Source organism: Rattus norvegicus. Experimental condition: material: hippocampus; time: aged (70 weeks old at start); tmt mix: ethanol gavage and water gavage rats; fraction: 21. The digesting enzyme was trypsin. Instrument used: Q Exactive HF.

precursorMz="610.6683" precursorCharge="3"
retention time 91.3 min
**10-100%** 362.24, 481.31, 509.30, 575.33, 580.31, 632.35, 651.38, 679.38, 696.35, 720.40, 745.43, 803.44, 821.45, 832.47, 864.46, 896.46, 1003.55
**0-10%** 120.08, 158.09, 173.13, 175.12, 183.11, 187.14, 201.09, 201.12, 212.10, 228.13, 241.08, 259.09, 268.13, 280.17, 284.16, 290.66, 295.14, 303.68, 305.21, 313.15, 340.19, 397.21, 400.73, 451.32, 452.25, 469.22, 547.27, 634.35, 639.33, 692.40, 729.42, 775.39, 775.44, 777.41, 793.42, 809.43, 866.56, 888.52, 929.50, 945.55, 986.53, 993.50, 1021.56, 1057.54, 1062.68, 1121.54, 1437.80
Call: [TMTpro]-GFPNTISIGGLFM[Oxidation]R
Posterior probability: 99%
Alternatives: none close
PTMs: a TMTpro tag on the N-terminus and oxidation on M13
Formula: C77[13C]7H133N19[15N]2O22S
Error: +0.0 ppm
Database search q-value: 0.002
Measured neutral mass: 1828.983 Da
Cleavage: one end was not made by the enzyme
Order taken from the database: P3-N4, G10-L11, F12-M13
Assignments: 175.12 = y1; 469.22 = y3; 639.33 = y5; 696.35 = y6; 809.43 = y7; 896.46 = y8; 362.24 = b1; 509.30 = b2; 720.40 = b4; 821.45 = b5; 1021.56 = b7; 158.09 = y1-NH3; 575.33 = y5-CH4SO; 632.35 = y6-CH4SO; 745.43 = y7-CH4SO; 832.47 = y8-CH4SO; 945.55 = y9-CH4SO; 803.44 = b5-H2O; 1003.55 = b7-H2O; 481.31 = a2; 692.40 = a4; 173.13 = int. IS-CO; 183.11 = int. IS-H2O; 201.12 = int. IS; 212.10 = int. PN; 228.13 = int. IGG; 295.14 = int. PNT-H2O; 313.15 = int. PNT; 120.08 = Imm-F; 305.21 = intact tag